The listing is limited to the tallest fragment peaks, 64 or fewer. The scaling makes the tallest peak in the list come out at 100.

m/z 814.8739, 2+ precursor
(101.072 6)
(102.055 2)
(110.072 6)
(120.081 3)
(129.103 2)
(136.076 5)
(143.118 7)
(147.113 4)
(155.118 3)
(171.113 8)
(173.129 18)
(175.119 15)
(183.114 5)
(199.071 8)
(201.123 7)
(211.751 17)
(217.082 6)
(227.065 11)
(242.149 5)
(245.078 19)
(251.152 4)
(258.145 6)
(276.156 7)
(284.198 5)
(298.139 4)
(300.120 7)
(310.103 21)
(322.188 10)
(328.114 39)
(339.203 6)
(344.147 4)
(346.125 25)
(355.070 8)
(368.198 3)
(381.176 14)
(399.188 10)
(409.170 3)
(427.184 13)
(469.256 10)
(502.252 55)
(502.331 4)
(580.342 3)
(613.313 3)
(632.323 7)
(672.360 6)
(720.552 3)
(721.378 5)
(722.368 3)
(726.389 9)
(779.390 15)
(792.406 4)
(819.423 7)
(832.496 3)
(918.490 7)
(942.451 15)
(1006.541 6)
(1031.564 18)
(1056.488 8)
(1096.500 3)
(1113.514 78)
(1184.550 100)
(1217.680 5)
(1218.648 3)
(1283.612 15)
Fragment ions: 102.055 is a1; 120.081 is imm. F; 136.076 is imm. Y; 143.118 is internal VA-28; 171.113 is internal VA; 173.129 is internal TV-28; 175.119 is y1; 183.114 is internal TV-18; 201.123 is internal TV; 217.082 is a2; 227.065 is b2-18; 245.078 is b2; 322.188 is y2; 328.114 is b3-18; 346.125 is b3; 427.184 is b4-18; 469.256 is y3; 632.323 is y4; 779.390 is y5; 942.451 is y6; 1056.488 is y7; 1096.500 is y8-17; 1113.514 is y8; 1184.550 is y9; 1283.612 is y10
Matches:
1. EDTVAGNYFYFFR	99%
Elemental formula: C78H101N17O22 | Monoisotopic mass: 1627.7307 Da | Intensity explained: 60% | Bond coverage: 11 of 12 | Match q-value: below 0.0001 | Source protein: UPF0354 protein YtpQ (ytpQ, O34496) | Residues: 165-177 | Species: Bacillus subtilis

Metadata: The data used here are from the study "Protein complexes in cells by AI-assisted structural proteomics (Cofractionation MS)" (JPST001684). Sample source (organism): Bacillus subtilis subsp. subtilis str. 168. Recorded for this sample: strain: 168. The proteins underwent trypsin digestion. Spectra from Q Exactive.